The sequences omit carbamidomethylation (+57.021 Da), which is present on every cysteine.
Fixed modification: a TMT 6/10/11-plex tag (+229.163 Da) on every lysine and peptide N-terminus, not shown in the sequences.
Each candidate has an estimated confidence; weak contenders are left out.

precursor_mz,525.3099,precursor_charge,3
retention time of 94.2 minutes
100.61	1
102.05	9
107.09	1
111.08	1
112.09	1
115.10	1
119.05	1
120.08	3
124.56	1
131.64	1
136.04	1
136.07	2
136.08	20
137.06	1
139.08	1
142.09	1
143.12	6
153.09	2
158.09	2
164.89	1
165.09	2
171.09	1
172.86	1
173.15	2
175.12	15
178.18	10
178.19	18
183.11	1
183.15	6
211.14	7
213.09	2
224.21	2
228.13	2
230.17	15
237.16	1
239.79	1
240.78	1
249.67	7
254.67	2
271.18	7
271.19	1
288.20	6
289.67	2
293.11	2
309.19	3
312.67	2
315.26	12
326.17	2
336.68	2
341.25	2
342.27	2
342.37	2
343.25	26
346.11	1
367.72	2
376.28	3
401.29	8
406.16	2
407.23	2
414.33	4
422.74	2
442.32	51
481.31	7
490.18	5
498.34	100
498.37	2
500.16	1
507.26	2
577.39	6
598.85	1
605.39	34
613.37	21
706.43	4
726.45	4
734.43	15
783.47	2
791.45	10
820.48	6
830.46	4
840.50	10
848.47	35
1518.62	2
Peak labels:
immonium E: 102.05
immonium R-NH3: 112.09
immonium Y: 136.08
y1-NH3: 158.09
y1: 175.12
internal PI-CO: 183.15
internal PI: 211.14
internal DP: 213.09
internal GGI: 228.13
cleaved tag: 230.17
y4++: 249.67
y2-NH3: 271.18
y2: 288.20
internal YE: 293.11
a1: 315.26
internal IDP: 326.17
b1: 343.25
y3: 401.29
a2: 414.33
b2: 442.32
y4-NH3: 481.31
y4: 498.34
a3: 577.39
b3: 605.39
y5: 613.37
a4: 706.43
y6: 726.45
b4: 734.43
y7: 783.47
b5: 791.45
a6: 820.48
b6-H2O: 830.46
y8: 840.50
b6: 848.47
Putative IDs:
1. IVYEGGIDPILR | confident, 99%
Monoisotopic mass: 1572.9078 Da
Precursor mass error: +0.0 ppm
Backbone bonds with an ion: 11 of 11
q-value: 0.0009
Protein: Eosinophil peroxidase (EPX, P11678)
Position in protein: 509-520
Order taken from the database: none

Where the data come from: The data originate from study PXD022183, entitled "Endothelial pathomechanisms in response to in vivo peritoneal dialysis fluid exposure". Taxonomy: Homo sapiens. Digested with trypsin. MS/MS on Q Exactive, fragmentation by HCD.